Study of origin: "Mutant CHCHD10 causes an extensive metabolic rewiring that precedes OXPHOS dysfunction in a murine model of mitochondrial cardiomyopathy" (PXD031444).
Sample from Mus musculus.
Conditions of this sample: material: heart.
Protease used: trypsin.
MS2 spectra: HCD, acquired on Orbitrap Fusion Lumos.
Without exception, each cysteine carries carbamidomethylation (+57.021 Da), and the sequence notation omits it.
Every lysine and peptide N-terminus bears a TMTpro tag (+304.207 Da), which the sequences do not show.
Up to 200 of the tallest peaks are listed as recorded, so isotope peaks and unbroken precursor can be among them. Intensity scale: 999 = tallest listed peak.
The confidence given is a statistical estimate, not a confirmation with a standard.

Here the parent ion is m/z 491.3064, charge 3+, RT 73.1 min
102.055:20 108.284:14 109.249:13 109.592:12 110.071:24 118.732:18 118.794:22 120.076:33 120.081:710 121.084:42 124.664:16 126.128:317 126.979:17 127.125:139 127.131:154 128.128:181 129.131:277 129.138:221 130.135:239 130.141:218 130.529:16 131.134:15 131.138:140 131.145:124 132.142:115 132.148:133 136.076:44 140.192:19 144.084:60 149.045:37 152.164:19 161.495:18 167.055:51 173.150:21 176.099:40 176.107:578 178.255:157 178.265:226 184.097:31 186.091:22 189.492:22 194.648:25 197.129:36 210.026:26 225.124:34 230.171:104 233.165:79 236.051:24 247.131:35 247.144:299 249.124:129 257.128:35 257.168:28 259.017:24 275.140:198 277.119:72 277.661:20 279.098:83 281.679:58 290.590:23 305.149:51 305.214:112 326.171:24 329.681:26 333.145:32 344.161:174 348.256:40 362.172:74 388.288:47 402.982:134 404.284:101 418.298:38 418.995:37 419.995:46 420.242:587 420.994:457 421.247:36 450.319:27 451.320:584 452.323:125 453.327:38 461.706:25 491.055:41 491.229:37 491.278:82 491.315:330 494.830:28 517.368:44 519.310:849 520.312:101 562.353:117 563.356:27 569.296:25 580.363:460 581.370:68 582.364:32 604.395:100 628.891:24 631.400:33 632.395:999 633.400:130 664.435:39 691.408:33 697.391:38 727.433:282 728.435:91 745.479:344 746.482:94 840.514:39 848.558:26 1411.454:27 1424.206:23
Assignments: y1 (451.320); y2 (580.363); y3 (727.433); y4 (840.514); b1 (420.242); b2 (519.310); b3 (632.395); b4 (745.479); y2-H2O (562.353); y2-H2O++ (281.679); a3 (604.395); int(FE-CO) (249.124); int(FE) (277.119); immonium E (102.055); immonium F (120.081); cleaved tag (305.214); tag reporter (126.128); tag reporter (127.125); tag reporter (127.131); tag reporter (128.128); tag reporter (129.131); tag reporter (129.138); tag reporter (130.135); tag reporter (130.141); tag reporter (131.134); tag reporter (131.138); tag reporter (131.145); tag reporter (132.142); tag reporter (132.148); immonium F isotope (121.084); b1 isotope (421.247); y1 isotope (452.323); y1 2nd isotope (453.327); b2 isotope (520.312); y2-H2O isotope (563.356); y2 isotope (581.370); b3 isotope (633.400); y3 isotope (728.435); b4 isotope (746.482)
Peptide call: DVILFEK
Certainty: secure
Competing matches: none
Mods: only the fixed ones | Molecular formula: C57[13C]14H116N10[15N]4O18 | Intensity explained: 64% | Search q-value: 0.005 | Measured neutral mass: 1470.897 Da | Order not fixed by the main ion series: none